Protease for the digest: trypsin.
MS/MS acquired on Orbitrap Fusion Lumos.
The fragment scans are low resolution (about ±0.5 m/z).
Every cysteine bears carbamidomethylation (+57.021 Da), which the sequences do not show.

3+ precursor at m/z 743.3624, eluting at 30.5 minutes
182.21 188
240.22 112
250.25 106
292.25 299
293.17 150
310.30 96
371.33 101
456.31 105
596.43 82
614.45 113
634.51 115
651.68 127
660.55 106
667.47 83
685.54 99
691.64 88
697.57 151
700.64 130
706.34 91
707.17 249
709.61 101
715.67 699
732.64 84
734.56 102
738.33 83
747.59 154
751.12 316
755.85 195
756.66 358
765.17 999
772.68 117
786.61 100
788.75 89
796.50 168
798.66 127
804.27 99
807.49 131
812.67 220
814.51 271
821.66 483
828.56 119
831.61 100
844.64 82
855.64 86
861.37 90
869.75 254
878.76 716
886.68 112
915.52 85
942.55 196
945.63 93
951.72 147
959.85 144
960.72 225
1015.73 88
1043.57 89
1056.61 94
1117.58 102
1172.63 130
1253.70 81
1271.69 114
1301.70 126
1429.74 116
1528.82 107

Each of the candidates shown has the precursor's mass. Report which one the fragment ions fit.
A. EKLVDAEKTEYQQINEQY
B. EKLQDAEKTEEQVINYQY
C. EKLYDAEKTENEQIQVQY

B: EKLQDAEKTEEQVINYQY. Matched b and y ions: 6 for A, 23 for B and 4 for C.

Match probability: 0.99
Peak identities:
182.21 → y1
240.22 → b2-H2O
250.25 → b4++
292.25 → y2-H2O
310.30 → y2
371.33 → b3
456.31 → y3-NH3
596.43 → b5-H2O
614.45 → b5
651.68 → b11++
667.47 → b6-H2O
685.54 → b6
715.67 → b12++
765.17 → b13++
772.68 → y12++
796.50 → b7-H2O
812.67 → b14-H2O++
814.51 → b7
821.66 → b14++
869.75 → b15-H2O++
878.76 → b15++
942.55 → b8
1043.57 → b9
1056.61 → y8
1172.63 → b10
1301.70 → b11
1429.74 → b12
1528.82 → b13